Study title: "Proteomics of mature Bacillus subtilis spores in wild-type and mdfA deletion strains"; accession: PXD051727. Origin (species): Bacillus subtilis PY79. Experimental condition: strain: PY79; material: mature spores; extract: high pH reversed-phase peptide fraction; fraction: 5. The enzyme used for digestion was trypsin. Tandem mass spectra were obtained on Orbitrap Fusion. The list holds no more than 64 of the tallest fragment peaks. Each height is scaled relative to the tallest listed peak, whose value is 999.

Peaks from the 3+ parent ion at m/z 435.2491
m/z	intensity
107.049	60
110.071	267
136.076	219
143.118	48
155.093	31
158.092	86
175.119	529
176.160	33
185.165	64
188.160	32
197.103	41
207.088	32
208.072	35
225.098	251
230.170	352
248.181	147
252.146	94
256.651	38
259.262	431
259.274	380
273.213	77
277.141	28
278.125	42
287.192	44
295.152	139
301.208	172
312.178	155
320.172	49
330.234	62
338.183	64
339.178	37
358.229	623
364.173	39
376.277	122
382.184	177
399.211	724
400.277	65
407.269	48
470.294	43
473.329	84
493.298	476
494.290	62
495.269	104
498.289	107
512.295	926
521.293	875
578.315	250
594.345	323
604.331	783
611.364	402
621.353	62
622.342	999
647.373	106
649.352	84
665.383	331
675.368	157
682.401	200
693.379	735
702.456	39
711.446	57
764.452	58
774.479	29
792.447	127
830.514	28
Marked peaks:
175.12: y1 +R
312.18: y2 +H
399.21: y3 +S
512.30: y4 +I
256.65: y4^2
611.36: y5 +V
682.40: y6 +A
301.21: b1 +(tmt)-A
358.23: b2 +G
521.29: b3 +Y
622.34: b4 +T
693.38: b5 +A
792.45: b6 +V
158.09: y1-NH3
295.15: y2-NH3
382.18: y3-NH3
494.29: y4-H2O
495.27: y4-NH3
604.33: b4-H2O
675.37: b5-H2O
273.21: a1
330.23: a2
493.30: a3
594.35: a4
665.38: a5
764.45: a6
197.10: SH-CO internal
207.09: SH-H2O internal
225.10: SH internal
320.17: ISH-H2O internal
338.18: ISH internal
110.07: H immonium
136.08: Y immonium
230.17: tag ion
Top candidate: (tmt)-AGYTAVISHR (99%)
Calculated mass: 1302.7247 Da; Error: +0.6 ppm; Bonds covered: 9 of 9; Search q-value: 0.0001; Source protein: Enolase (eno, P37869); Protein positions: 359-368